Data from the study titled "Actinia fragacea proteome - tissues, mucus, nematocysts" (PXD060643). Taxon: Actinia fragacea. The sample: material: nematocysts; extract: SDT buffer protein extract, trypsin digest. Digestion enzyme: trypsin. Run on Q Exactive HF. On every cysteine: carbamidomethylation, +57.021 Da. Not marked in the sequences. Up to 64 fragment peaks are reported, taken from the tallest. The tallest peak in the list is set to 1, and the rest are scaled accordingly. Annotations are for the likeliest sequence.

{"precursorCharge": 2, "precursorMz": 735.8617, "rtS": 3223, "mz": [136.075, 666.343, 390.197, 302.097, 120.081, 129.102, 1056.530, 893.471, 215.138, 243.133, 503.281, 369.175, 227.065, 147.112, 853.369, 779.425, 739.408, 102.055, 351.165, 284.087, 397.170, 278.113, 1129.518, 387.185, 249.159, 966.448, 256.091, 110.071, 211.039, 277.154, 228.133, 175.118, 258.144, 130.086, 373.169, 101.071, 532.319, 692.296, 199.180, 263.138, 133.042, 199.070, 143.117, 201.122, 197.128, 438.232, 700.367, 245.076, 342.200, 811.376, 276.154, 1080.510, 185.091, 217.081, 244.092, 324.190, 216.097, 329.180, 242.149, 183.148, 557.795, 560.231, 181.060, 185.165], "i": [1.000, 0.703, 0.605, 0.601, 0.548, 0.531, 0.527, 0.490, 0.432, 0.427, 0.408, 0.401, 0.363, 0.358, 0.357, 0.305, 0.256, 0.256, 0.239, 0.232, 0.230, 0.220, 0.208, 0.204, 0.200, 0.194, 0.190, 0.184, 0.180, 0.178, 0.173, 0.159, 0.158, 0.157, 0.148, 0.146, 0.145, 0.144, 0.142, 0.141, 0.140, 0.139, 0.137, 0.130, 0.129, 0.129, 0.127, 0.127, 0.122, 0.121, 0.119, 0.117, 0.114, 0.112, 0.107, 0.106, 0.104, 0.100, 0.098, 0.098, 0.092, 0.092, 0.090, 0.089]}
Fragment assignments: 147.11 y1, 276.15 y2, 390.20 y3, 503.28 y4, 666.34 y5, 779.43 y6, 893.47 y7, 1056.53 y8, 245.08 b2, 302.10 b3, 129.10 y1-H2O, 130.09 y1-NH3, 258.14 y2-H2O, 373.17 y3-NH3, 438.23 y7-H2O(2+), 227.07 b2-H2O, 284.09 b3-H2O, 397.17 b4-H2O, 560.23 b5-H2O, 102.06 a1, 217.08 a2, 216.10 int. NE-CO, 228.13 int. NI, 244.09 int. NE, 249.16 int. LY-CO, 277.15 int. LY, 278.11 int. YN, 136.08 Y immonium
Ranking: {"EDGLYNIYINEK": "99%"}
Monoisotopic mass: 1469.7038 Da; Precursor mass error: +3.4 ppm; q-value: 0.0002; Protein match: Uncharacterized protein LOC116292757 (LOC116292757, A0A6P8HHW8); Protein positions: 2116-2127; Order not shown by the fragments: E1-D2